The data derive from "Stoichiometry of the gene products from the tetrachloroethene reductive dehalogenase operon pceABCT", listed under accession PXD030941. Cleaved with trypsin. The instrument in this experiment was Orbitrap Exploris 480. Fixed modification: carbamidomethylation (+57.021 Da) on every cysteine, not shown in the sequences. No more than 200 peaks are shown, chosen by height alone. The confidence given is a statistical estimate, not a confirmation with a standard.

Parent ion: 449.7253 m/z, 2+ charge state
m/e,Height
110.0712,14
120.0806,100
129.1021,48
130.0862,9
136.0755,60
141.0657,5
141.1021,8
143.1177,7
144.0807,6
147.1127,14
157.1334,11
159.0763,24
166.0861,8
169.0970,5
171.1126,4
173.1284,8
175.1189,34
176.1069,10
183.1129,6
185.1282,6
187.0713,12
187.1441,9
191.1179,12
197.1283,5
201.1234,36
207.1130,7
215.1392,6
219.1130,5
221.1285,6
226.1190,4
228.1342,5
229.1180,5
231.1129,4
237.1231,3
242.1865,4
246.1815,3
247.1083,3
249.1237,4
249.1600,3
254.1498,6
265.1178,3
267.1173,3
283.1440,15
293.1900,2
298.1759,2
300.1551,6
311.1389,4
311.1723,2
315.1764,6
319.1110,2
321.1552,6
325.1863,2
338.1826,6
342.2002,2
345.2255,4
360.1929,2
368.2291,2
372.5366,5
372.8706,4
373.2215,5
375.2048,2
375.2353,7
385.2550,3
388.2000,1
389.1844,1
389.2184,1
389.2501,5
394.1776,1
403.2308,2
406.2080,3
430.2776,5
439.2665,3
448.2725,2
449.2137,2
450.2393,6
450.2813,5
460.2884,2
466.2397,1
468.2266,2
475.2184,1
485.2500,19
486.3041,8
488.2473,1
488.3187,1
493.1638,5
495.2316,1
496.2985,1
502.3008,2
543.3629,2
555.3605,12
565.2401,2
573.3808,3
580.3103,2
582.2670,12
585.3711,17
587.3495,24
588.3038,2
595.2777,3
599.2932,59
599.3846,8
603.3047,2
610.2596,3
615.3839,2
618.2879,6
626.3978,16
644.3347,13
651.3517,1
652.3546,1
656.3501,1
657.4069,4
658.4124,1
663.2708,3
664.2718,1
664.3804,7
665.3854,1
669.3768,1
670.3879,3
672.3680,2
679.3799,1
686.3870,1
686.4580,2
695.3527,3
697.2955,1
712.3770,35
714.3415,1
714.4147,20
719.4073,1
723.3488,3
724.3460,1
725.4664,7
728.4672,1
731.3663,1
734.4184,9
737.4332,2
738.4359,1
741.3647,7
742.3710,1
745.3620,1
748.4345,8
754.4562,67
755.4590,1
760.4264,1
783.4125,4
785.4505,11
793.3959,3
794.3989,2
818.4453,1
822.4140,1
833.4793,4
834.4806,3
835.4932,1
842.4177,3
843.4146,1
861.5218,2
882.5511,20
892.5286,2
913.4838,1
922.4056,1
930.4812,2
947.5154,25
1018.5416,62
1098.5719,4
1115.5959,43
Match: DALNFYR [0.99]
Elemental formula: C41H59N11O12
Monoisotopic mass: 897.4345 Da
Cleavages seen: 6 of 6
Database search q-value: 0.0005
Ions assigned: 120.0806: imm(F), 136.0755: imm(Y), 599.2932: y4, 712.3770: y5, 175.1189: y1, 159.0763: a2, 485.2500: y3, 582.2670: y4-NH3, 187.0713: b2, 300.1551: b3, 321.1552: y2-NH3, 338.1826: y2, 783.4125: y6, 695.3527: y5-NH3, 468.2266: y3-NH3, 375.2048: int LNF
Probable co-eluting peptide: LADILTPR (2+, m/z 449.77): 185.1282: b2, 373.2215: y3, 486.3041: y4, 599.3846: y5, 714.4147: y6, 785.4505: y7